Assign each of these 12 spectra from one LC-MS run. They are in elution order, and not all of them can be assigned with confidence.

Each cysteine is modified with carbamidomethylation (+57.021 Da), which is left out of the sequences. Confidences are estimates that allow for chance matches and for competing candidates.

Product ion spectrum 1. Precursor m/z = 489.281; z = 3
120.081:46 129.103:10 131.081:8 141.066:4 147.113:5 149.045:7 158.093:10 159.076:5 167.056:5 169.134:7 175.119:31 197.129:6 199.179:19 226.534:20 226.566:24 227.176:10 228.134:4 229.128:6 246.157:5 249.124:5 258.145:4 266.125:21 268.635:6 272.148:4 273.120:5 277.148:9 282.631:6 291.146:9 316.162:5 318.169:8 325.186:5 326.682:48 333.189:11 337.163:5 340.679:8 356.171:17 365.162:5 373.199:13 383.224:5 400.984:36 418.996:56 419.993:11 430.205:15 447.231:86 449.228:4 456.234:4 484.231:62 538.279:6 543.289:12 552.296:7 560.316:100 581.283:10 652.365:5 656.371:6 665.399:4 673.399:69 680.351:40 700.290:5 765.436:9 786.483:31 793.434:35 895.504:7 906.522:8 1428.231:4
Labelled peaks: nothing assigned
Candidates, best first: no confident match

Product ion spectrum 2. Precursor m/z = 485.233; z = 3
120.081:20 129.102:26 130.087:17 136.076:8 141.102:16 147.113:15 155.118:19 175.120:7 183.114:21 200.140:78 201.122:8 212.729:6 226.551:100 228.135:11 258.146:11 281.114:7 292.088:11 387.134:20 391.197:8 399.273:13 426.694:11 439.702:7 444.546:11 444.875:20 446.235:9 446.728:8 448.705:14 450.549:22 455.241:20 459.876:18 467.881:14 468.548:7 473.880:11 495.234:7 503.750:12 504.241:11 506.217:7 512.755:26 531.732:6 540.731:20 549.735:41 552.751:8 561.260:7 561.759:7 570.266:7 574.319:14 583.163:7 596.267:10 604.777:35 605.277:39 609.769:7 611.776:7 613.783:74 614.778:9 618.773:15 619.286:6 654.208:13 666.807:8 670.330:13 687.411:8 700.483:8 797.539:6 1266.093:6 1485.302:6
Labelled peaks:
y1: 147.113
y5: 574.319
y6: 687.411
y9^2+: 512.755
y10^2+: 570.266
y11^2+: 613.783
y12^2+: 670.330
b2: 228.135
b5: 583.163
b6: 654.208
y1-H2O: 129.102
y1-NH3: 130.087
y2-NH3: 258.146
y9-H2O^2+: 503.750
y9-NH3^2+: 504.241
y10-H2O^2+: 561.260
y10-NH3^2+: 561.759
y11-H2O^2+: 604.777
y11-NH3^2+: 605.277
a2: 200.140
Candidates, best first: {"NLSDDALLAEVQK with a calcium ion in place of two protons (+37.947 Da) (unlocalised)": "90%"}

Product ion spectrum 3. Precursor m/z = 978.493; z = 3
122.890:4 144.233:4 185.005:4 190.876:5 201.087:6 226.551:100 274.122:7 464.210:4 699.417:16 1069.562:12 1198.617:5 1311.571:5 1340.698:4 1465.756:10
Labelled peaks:
y6: 699.417
y10: 1069.562
y11: 1198.617
y14: 1465.756
b2: 201.087
Candidates, best first: {"AEIEQAAFSPSHTVPGIEPSADPVLQSR": "60%", "something unlisted": "40%"}

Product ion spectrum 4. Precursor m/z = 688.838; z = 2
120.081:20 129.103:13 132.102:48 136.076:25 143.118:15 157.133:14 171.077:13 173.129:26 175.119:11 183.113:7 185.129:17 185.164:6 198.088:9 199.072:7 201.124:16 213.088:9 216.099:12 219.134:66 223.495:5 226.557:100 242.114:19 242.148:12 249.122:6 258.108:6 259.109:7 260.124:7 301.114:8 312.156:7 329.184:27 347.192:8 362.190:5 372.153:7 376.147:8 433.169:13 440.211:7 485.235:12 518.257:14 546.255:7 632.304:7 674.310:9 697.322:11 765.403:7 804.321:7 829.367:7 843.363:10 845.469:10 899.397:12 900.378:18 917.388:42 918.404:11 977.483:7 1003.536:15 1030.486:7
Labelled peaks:
y1: 132.102
y2: 219.134
y3: 347.192
b2: 185.129
b3: 242.148
b5: 485.235
b7: 697.322
b9: 917.388
b10: 1030.486
y2-H2O: 201.124
y3-H2O: 329.184
b8-NH3: 843.363
b9-H2O: 899.397
b9-NH3: 900.378
a2: 157.133
internal-QS-H2O: 198.088
internal-PD: 213.088
internal-QS: 216.099
internal-AGE: 258.108
internal-GEN: 301.114
internal-AGEN: 372.153
internal-PDY: 376.147
internal-PDYG: 433.169
internal-PDYGI: 546.255
internal-PDYGIQ: 674.310
immonium Y: 136.076
Candidates, best first: {"LAGENPDYGIQSL": "99%"}
Bonds covered: 8 of 12
Residues whose order the peaks leave open: L1-A2, E4-N5, P6-D7, Y8-G9

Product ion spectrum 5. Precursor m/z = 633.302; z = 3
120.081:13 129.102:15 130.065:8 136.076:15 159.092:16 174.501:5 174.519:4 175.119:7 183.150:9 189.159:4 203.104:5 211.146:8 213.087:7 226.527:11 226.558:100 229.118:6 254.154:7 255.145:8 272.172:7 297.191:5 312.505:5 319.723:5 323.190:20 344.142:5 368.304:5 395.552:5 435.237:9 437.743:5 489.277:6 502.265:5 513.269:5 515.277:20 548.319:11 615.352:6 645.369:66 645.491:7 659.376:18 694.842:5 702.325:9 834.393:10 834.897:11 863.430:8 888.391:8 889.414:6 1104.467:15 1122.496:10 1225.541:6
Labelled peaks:
y1: 175.119
y2: 272.172
y3: 435.237
y4: 548.319
y5: 645.369
y5^2+: 323.190
y7: 863.430
y13^2+: 834.393
b9: 1122.496
y2-NH3: 255.145
b2-H2O: 213.087
b6-H2O: 702.325
b7-H2O: 888.391
b9-H2O: 1104.467
a2: 203.104
internal-PI-CO: 183.150
internal-PI: 211.146
immonium F: 120.081
immonium Y: 136.076
immonium W: 159.092
y13^2+ iso1: 834.897
Candidates, best first: {"ETGQ[+0.9840]RFWESMPIYPR": "90%"}
Bonds covered: 8 of 14
Residues whose order the peaks leave open: E1-T2, G3-E8

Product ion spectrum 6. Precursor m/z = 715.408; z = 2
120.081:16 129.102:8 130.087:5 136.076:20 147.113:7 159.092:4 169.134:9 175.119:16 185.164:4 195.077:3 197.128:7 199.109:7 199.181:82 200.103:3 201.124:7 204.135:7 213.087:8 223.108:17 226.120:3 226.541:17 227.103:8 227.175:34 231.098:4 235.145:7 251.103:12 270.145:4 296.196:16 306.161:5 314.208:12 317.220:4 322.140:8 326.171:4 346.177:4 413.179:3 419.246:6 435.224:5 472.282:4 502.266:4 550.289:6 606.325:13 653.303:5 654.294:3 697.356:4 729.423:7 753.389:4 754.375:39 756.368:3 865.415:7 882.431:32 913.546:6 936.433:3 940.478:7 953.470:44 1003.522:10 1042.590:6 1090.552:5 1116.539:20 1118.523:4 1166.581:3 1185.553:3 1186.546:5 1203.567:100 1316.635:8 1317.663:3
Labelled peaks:
y1: 175.119
y4: 472.282
y7: 729.423
y9: 913.546
y10: 1042.590
b3-H2O: 270.145
Candidates, best first: {"SSLVEAISGITVPR as its M+1 isotope": "45%", "LLLSPQVEEVFR": "10%", "SSLVEAITGISVPR as its M+1 isotope": "5%", "something unlisted": "40%"}
Different peptides fit this precursor.

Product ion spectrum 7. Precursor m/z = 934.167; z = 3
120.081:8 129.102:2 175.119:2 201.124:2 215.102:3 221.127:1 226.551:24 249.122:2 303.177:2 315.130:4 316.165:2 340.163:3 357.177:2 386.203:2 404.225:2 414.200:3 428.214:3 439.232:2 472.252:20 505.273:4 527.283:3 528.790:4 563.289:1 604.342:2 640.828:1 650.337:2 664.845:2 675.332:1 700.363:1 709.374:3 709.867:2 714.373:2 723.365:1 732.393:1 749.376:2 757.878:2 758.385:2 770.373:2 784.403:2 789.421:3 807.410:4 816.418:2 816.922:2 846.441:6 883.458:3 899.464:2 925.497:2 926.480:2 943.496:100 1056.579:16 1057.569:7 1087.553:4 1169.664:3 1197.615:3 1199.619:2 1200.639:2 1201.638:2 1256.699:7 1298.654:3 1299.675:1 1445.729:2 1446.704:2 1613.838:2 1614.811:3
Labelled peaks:
y1: 175.119
y2: 303.177
y3: 404.225
y4: 505.273
y5: 604.342
y6: 732.393
y7: 789.421
y8: 846.441
y9: 943.496
y9^2+: 472.252
y10: 1056.579
y10^2+: 528.790
y11: 1169.664
y12: 1256.699
b2: 215.102
b5: 414.200
b6: 527.283
b8: 770.373
b9: 883.458
b12: 1197.615
b13: 1298.654
b14: 1445.729
b14^2+: 723.365
b13-H2O^2+: 640.828
a5: 386.203
internal-SI: 201.124
internal-TF-CO: 221.127
internal-TF: 249.122
internal-DAGA: 315.130
internal-PGGQ: 340.163
internal-IN[+0.9840]Q: 357.177
internal-AIN[+0.9840]Q: 428.214
internal-PGGQV: 439.232
immonium F: 120.081
Candidates, best first: {"VDAGAIN[+0.9840]QLKGETFPSILPGGQVTTQR as its M+2 isotope": "70%", "VDAGAINQ[+0.9840]LKGETFPSILPGGQVTTQR as its M+2 isotope": "20%"}

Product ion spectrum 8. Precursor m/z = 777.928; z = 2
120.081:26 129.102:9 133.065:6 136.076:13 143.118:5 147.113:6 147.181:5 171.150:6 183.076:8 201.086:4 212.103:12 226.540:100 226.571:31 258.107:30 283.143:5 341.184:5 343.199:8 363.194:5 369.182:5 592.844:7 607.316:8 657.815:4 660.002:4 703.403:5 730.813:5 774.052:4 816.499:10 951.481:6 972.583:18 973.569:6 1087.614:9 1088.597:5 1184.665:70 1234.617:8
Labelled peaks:
y6: 703.403
y7: 816.499
y9: 972.583
y10: 1087.614
y11: 1184.665
y11^2+: 592.844
b2: 201.086
b3: 258.107
b2-H2O: 183.076
Candidates, best first: {"EAGLPDGVLNVISTR[+14.0157]": "65%", "something unlisted": "35%"}

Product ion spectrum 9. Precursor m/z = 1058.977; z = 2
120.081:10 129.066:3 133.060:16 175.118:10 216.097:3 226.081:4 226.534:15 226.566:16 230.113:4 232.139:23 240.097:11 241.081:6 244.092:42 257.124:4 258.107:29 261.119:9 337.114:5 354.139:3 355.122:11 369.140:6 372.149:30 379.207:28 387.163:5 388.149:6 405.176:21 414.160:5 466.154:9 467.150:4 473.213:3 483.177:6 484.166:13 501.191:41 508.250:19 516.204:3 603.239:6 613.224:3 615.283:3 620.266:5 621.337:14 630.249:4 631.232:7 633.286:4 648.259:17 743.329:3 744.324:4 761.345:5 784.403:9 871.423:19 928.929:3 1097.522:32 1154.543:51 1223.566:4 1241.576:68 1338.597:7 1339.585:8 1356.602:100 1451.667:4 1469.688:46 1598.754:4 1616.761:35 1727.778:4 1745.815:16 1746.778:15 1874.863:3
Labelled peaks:
y1: 175.118
y2: 232.139
y3: 379.207
y4: 508.250
y5: 621.337
y6: 784.403
y9: 1097.522
y10: 1154.543
y11: 1241.576
y12: 1356.602
y13: 1469.688
y14: 1616.761
b2: 244.092
b3: 372.149
b4: 501.191
b5: 648.259
b6: 761.345
y11-H2O: 1223.566
y12-H2O: 1338.597
y12-NH3: 1339.585
y13-H2O: 1451.667
y14-H2O: 1598.754
y15-H2O: 1727.778
b2-H2O: 226.081
b3-H2O: 354.139
b3-NH3: 355.122
b4-H2O: 483.177
b4-NH3: 484.166
b5-H2O: 630.249
b5-NH3: 631.232
b6-H2O: 743.329
b6-NH3: 744.324
a2: 216.097
a5: 620.266
internal-QE-CO: 230.113
internal-QE-H2O: 240.097
internal-QQ: 257.124
internal-QE: 258.107
internal-QEF-H2O: 387.163
internal-QEF: 405.176
immonium F: 120.081
Candidates, best first: {"DQQEFIDSGP[+15.9949]EAYLEFGR": "35%", "something unlisted": "65%"}

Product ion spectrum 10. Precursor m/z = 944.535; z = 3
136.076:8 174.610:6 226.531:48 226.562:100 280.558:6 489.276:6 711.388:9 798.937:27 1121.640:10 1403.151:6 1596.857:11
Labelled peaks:
y4: 489.276
y16: 1596.857
y16^2+: 798.937
b6: 711.388
b10: 1121.640
Candidates, best first: {"AHLIEFPSLLLPPGATTGSIVNISVQR as its M+1 isotope": "60%", "something unlisted": "40%"}

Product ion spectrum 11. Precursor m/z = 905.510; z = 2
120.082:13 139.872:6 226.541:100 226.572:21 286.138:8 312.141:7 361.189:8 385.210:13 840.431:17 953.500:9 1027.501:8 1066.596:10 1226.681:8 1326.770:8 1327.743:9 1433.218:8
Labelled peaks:
y7: 840.431
y8: 953.500
y9: 1066.596
y11: 1326.770
b3: 286.138
b4: 385.210
immonium F: 120.082
Candidates, best first: {"VADVVFILIPDQ[+0.9840]VQPR": "45%", "VADVVFILIPDQVQ[+0.9840]PR": "40%", "something unlisted": "15%"}
The fragments leave the site open.

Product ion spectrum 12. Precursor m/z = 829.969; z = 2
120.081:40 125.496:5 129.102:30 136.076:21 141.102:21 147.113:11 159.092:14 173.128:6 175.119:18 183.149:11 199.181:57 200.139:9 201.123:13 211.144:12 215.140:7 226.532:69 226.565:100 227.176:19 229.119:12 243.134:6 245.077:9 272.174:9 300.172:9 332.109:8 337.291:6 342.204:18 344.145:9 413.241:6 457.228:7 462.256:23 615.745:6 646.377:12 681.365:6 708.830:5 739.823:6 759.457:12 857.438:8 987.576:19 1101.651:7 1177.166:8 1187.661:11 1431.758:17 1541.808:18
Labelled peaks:
y1: 147.113
y4: 462.256
y6: 646.377
y7: 759.457
y9: 987.576
y13: 1431.758
b2: 227.176
b3: 342.204
y1-H2O: 129.102
a2: 199.181
internal-DES: 332.109
internal-DILA: 413.241
Candidates, best first: {"LIDESIDILAISLDK as its M+1 isotope": "99%"}
Bonds covered: 7 of 14
Residues whose order the peaks leave open: E4-I6, D7-I8, A10-I11, S12-D14

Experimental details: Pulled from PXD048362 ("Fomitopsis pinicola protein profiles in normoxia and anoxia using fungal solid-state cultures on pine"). The sample is from Fomitopsis pinicola. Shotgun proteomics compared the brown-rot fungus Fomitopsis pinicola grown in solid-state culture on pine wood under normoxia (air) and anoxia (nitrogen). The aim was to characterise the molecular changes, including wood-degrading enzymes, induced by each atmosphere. Protease used: trypsin. The mass spectrometer used for acquisition was Orbitrap Exploris 480.